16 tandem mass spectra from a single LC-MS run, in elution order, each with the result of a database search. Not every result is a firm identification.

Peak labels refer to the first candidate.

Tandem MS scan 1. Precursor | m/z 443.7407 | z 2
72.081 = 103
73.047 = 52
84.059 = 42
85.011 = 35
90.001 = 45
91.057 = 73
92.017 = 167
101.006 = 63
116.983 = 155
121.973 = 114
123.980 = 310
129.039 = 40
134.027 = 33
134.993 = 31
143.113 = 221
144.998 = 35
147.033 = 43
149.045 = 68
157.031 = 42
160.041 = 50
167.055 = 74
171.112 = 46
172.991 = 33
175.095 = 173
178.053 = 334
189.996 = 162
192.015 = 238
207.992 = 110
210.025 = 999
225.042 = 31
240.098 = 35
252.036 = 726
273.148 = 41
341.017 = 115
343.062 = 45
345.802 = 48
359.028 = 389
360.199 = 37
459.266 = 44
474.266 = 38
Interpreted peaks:
360.199 y3
459.266 y4
171.112 b2
72.081 Imm-V
Top candidate: AVEQVNAR
Chance of being right: 90%

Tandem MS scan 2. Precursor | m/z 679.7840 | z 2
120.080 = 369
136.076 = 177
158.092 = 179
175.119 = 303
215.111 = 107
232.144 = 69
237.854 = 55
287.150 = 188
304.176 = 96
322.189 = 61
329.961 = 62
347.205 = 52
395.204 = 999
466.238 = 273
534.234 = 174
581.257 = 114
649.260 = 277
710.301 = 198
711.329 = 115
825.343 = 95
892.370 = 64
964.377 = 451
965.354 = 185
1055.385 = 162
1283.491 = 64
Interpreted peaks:
175.119 y1
232.144 y2
395.204 y3
581.257 y5
710.301 y6
825.343 y7
1055.385 y9
304.176 b2
534.234 b4
649.260 b5
964.377 b8
158.092 y1-NH3
215.111 y2-NH3
287.150 b2-NH3
120.080 Imm-F
136.076 Imm-Y
Top candidate: FRDDDEADYGR
Chance of being right: 99%

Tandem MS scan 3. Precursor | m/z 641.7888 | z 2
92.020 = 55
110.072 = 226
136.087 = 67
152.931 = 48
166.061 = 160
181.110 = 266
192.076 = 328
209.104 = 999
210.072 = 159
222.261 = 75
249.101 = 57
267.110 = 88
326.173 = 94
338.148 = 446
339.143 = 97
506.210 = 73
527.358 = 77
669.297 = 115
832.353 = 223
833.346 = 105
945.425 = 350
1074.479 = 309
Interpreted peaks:
669.297 y5
832.353 y6
945.425 y7
1074.479 y8
209.104 b2
338.148 b3
181.110 a2
249.101 int HE-H2O
267.110 int HE
110.072 Imm-H
Top candidate: AHELYYSRDE
Chance of being right: 90%

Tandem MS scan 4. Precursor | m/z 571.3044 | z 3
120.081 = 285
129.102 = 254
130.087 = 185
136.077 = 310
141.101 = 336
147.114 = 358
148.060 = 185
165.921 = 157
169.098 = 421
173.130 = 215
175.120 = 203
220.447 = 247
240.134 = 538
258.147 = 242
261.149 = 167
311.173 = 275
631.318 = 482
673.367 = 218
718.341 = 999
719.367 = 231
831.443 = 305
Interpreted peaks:
147.114 y1
631.318 y6
718.341 y7
831.443 y8
129.102 y1-H2O
130.087 y1-NH3
258.147 y2-NH3
240.134 int PAA
311.173 int PAAA
Top candidate: AASELVPAAALSGGNQQK
Chance of being right: 60%

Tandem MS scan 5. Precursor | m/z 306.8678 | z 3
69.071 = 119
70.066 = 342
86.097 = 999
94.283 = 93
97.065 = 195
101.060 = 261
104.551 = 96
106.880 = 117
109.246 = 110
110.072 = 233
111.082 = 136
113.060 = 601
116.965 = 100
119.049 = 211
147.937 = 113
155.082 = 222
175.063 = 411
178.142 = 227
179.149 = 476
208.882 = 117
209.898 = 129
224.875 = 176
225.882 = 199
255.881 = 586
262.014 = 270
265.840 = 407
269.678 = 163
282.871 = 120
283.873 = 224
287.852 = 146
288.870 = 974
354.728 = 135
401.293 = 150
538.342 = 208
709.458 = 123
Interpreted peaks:
401.293 y3
538.342 y4
269.678 y4^2
354.728 y6^2
70.066 Imm-P
86.097 Imm-L/I
110.072 Imm-H
Top candidate: IPGIHILR
Chance of being right: 90%

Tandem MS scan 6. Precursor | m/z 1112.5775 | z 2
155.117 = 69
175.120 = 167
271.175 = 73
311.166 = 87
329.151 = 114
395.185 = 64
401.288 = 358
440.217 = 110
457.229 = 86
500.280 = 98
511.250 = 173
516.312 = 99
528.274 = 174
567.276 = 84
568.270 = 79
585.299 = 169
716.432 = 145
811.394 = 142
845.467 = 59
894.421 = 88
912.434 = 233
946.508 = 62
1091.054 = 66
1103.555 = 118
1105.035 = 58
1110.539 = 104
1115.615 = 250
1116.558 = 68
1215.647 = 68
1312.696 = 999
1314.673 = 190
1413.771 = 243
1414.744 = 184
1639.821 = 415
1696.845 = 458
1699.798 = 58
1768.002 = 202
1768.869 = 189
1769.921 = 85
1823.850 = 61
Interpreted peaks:
175.120 y1
401.288 y3
516.312 y4
716.432 y6
845.467 y7
946.508 y8
1215.647 y11
1312.696 y12
1413.771 y13
1639.821 y15
1696.845 y16
457.229 b4
528.274 b5
585.299 b6
811.394 b8
912.434 b9
1110.539 b11
1823.850 b18
271.175 y2-NH3
311.166 b3-H2O
440.217 b4-NH3
511.250 b5-NH3
567.276 b6-H2O
568.270 b6-NH3
894.421 b9-H2O
500.280 a5
1103.555 p-H2O^2
Top candidate: KAEQAGPETPTPATETVDIIR
Chance of being right: 99%

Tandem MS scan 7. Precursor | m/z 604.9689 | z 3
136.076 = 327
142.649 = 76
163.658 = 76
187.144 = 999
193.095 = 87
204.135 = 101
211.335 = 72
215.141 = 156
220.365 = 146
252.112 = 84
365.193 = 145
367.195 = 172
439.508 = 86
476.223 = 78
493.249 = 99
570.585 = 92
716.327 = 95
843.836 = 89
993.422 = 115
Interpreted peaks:
204.135 y2
367.195 y3
716.327 y6
993.422 y9
215.141 b2
187.144 a2
252.112 int NH
365.193 int LNH
136.076 Imm-Y
Top candidate: TILNHQIGGYSDFYGK
Chance of being right: 90%

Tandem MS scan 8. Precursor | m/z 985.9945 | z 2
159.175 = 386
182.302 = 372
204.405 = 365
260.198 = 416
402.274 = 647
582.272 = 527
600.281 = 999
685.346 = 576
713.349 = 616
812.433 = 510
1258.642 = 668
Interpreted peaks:
260.198 y2
402.274 y4
1258.642 y12
600.281 b5
812.433 b7
582.272 b5-H2O
Top candidate: EGLYHIVNVEANDDAALK
Chance of being right: 90%

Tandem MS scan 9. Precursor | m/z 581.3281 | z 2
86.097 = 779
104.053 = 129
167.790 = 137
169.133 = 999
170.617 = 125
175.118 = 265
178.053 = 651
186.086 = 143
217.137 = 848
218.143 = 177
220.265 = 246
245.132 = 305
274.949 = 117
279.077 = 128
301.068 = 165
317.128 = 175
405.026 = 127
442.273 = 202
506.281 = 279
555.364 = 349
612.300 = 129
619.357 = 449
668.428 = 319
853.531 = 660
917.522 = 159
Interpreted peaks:
175.118 y1
506.281 y4
619.357 y5
917.522 y8
245.132 b2
442.273 y4-CH4SO
555.364 y5-CH4SO
217.137 a2
317.128 int MGQ
86.097 Imm-L/I
104.053 Imm-M
Top candidate: IMGQILLAM[Oxidation]R
Chance of being right: 90%

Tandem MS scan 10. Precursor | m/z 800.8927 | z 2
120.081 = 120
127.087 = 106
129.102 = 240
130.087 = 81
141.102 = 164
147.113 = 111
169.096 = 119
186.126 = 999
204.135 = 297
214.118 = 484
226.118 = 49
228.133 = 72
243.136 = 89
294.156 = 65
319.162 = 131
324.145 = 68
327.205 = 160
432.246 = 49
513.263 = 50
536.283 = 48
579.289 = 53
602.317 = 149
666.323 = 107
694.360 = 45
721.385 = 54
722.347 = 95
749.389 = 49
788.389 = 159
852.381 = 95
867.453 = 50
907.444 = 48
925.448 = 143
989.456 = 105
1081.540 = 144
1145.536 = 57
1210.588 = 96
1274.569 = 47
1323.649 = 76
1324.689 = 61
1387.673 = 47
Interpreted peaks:
147.113 y1
204.135 y2
319.162 y3
432.246 y4
579.289 y5
666.323 y6
852.381 y7
989.456 y8
1145.536 y10
1274.569 y11
1387.673 y12
214.118 b2
327.205 b3
513.263 b5
749.389 b7
129.102 y1-H2O
130.087 y1-NH3
602.317 y6-CH4SO
925.448 y8-CH4SO
1081.540 y10-CH4SO
1210.588 y11-CH4SO
186.126 a2
243.136 int LE
294.156 int GVH
324.145 int HW
Top candidate: NVLEGVHWSM[Oxidation]LDGK
Chance of being right: 99%

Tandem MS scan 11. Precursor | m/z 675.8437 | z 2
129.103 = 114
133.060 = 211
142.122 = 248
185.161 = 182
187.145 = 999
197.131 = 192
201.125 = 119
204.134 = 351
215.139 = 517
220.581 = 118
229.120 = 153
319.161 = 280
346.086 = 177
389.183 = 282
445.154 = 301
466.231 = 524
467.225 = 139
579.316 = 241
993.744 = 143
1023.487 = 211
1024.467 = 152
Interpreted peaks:
204.134 y2
319.161 y3
466.231 y4
579.316 y5
215.139 b2
129.103 y1-H2O
197.131 b2-H2O
187.145 a2
201.125 int ID-CO
229.120 int ID
346.086 int DDD
445.154 int DDDV
Top candidate: ITIDDDVIFDGK
Chance of being right: 90%

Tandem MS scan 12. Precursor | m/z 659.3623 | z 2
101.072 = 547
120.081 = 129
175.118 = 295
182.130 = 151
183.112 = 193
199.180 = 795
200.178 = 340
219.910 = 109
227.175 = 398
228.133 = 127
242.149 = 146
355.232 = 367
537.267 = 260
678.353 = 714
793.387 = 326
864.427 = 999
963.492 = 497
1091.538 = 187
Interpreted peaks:
175.118 y1
678.353 y5
793.387 y6
864.427 y7
963.492 y8
1091.538 y9
227.175 b2
355.232 b3
537.267 y9-H2O^2
199.180 a2
228.133 int QV
242.149 int LQ
101.072 Imm-Q
120.081 Imm-F
Top candidate: LLQVADFNIER
Chance of being right: 99%

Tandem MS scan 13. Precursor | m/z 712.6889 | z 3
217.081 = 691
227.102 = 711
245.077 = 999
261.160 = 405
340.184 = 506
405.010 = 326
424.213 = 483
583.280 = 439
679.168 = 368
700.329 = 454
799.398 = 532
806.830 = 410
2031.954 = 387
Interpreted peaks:
700.329 y5
799.398 y6
245.077 b2
217.081 a2
227.102 int PE
340.184 int PEI
Top candidate: DEINPEINEALVVEFYNK
Chance of being right: 90%

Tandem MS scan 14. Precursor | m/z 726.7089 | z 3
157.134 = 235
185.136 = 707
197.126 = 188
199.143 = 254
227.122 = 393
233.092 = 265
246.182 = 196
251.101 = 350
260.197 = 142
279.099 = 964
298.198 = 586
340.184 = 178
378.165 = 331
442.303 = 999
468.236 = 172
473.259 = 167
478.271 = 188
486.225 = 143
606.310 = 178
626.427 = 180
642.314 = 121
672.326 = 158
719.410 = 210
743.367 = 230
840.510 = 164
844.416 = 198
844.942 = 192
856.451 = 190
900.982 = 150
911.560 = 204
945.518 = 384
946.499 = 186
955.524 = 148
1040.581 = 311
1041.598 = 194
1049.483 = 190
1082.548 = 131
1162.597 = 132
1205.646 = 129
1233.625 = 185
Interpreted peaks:
260.197 y2
478.271 y4
719.410 y6
945.518 y8
473.259 y8^2
900.982 y16^2
279.099 b2
378.165 b3
1049.483 b9
1162.597 b10
1233.625 b11
251.101 a2
Top candidate: YDVITADRDLAPEIQSMIK
Chance of being right: 65%
Close rivals: YDVITADRDLAPEIQAM[Oxidation]IK (confidence 25%)
The evidence is split between these peptides.

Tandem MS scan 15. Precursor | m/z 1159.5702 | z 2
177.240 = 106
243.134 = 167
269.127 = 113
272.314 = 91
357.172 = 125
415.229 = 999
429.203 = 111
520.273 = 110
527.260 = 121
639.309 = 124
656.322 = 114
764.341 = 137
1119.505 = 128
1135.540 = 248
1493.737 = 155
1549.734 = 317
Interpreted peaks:
415.229 y4
1549.734 y14
243.134 b2
656.322 b6
639.309 b6-NH3
269.127 int PGN
Top candidate: IEGIENIGPEFLNQSFDPGNK
Chance of being right: 40%
Close rivals: LEGLENIGPEFLNQSFDPGNK (confidence 20%)
The I/L forms fit the peaks equally well.

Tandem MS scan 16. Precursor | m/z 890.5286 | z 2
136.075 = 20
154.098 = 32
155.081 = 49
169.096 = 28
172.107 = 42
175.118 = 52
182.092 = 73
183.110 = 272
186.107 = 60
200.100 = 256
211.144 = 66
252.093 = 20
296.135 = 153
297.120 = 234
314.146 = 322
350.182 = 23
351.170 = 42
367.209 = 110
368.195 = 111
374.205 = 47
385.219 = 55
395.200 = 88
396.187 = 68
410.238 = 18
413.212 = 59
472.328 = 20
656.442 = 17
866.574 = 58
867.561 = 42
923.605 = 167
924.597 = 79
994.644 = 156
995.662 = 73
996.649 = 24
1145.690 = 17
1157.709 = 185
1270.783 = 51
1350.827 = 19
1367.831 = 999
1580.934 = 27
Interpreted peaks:
175.118 y1
472.328 y4
656.442 y6
866.574 y8
923.605 y9
994.644 y10
1157.709 y11
1270.783 y12
1367.831 y13
1580.934 y15
200.100 b2
314.146 b3
413.212 b4
1350.827 y13-NH3
182.092 b2-H2O
296.135 b3-H2O
297.120 b3-NH3
395.200 b4-H2O
396.187 b4-NH3
172.107 a2
385.219 a4
155.081 int GP
211.144 int PI
374.205 int PIY
136.075 Imm-Y
Top candidate: QANVPIYAGPLALALIR
Chance of being right: 99%

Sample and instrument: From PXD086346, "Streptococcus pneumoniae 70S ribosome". Sample source (organism): Streptococcus pneumoniae TIGR4. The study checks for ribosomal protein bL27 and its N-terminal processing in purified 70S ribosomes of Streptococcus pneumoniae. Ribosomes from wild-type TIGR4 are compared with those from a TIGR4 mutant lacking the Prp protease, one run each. Conditions of this sample: strain: TIGR4; material: purified 70S ribosome; genotype: wild type; extract: in-gel trypsin digest, three gel slices. Protease: trypsin. Instrument = Q Exactive HF.